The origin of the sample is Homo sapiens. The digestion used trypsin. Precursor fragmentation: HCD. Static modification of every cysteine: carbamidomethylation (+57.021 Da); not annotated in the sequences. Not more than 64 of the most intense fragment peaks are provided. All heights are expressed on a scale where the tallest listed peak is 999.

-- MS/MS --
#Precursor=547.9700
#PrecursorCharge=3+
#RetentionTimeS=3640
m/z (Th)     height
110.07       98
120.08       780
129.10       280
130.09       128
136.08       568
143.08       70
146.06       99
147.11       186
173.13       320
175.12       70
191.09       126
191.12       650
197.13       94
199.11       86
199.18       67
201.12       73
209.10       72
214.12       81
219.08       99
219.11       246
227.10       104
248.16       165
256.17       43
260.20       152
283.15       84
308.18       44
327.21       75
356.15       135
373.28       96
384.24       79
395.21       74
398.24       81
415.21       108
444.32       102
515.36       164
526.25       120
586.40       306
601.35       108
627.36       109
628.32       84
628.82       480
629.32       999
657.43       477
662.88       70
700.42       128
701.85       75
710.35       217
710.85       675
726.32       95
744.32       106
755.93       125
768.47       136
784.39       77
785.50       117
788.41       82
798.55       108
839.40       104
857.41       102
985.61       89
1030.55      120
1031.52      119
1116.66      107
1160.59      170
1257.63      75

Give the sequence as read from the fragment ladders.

At charge 3+, a precursor m/z of 547.9700 gives a neutral mass of 1640.888 Da.

y series from the C-terminal end, starting value H2O + H+ (19.018):
y1 147.11: +128.09 = K
y2 260.20: +113.09 = L/I
y3 373.28: +113.08 = L/I
y4 444.32: +71.04 = A
y5 515.36: +71.04 = A
y6 586.40: +71.04 = A
y7 657.43: +71.03 = A
y8 785.50: +128.07 = Q
y10 985.61: +200.11 = a gap that could be L/I + S, or T + V
y11 1116.66: +131.05 = M
Gap from the last y ion to MH+: 525.24 = a gap (residues unknown)

The b series goes from the N-terminus, and its starting value is a proton (1.007):
b2 219.08: +218.07 = a gap that could be A + M(+15.99), or M + S
b? 526.25: +307.17 = a gap (residues unknown)
b? 744.32: +218.07 = a gap that could be A + M(+15.99), or M + S
b? 857.41: +113.09 = L/I

Across the two ladders, b 744.32 to the complement of y 985.61: 87.03 = S

Partial sequence: {218.07}{307.17}MSLQAAAALLK. L stands for leucine or isoleucine, which have the same mass.

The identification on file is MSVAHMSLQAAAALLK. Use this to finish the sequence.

MS accounts for the 218.07 gap (calc. 218.073).
VAH accounts for the 307.17 gap (calc. 307.164).
Calculated mass 1640.874 Da; observed 1640.888 Da.

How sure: 0.99
Marked peaks: y7 657.43, y6 586.40, y1-H2O 129.10, y1 147.11, y5 515.36, y2 260.20, y8-NH3 768.47, y1-NH3 130.09, a2 191.09, y15^2 755.93, b5 526.25, y8 785.50, y12^2 627.36, y11 1116.66, b7 744.32, b8-H2O 839.40, y4 444.32, b8 857.41, b2 219.08, immonium H 110.07, y3 373.28, b7-H2O 726.32, y10 985.61, internal-AAA 214.12, internal-AAAL 327.21, internal-SVAH 395.21, y13^2 662.88, internal-VAH 308.18, internal-AAL 256.17